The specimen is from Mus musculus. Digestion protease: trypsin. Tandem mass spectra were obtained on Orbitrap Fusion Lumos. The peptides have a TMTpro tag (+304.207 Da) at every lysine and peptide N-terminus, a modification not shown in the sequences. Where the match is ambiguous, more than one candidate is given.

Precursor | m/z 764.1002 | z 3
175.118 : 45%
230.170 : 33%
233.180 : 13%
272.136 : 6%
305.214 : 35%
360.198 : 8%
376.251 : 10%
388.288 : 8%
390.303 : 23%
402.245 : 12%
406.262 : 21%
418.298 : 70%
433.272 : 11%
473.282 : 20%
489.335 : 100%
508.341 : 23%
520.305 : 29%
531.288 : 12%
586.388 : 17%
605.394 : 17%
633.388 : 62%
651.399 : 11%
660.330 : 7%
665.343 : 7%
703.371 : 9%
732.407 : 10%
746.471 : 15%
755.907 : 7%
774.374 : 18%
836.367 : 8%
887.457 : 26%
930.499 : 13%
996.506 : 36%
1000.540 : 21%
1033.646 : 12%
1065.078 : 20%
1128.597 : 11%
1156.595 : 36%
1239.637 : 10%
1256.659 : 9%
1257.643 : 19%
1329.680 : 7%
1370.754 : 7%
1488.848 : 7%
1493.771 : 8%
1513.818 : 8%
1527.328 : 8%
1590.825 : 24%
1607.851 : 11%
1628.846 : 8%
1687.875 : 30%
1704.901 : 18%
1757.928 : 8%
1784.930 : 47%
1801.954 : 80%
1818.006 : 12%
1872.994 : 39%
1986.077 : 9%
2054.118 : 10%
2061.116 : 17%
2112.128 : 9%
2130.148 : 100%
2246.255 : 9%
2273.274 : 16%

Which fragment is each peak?
y1 +R at 175.118, y3 +AN at 360.198, y4 +I at 473.282, y6 +TE at 703.371, y8 +QV at 930.499, y10 +PE at 1156.595, y11 +T at 1257.643, y13^2+ +PR at 755.907, y14 +P at 1607.851, y15 +P at 1704.901, y16 +P at 1801.954, y17 +A at 1872.994, b1 +L at 418.298, b2 +A at 489.335, b3 +P at 586.388, b7 at 1033.646, b11 at 1488.848, b14 +VTE at 1818.006, y2-NH3 at 272.136, y11-H2O at 1239.637, y13-NH3 at 1493.771, y14-NH3 at 1590.825, y15-NH3 at 1687.875, y16-NH3 at 1784.930, a1 at 390.303, intact tag at 305.214

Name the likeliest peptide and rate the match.
LAPPPPRTPEQVTEIANR
Confidence: high

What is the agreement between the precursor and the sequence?
Calculated m/z 764.0995 implies an error of +1.0 ppm.

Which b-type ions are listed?
b1, b2, b3, b7, b11 and b14.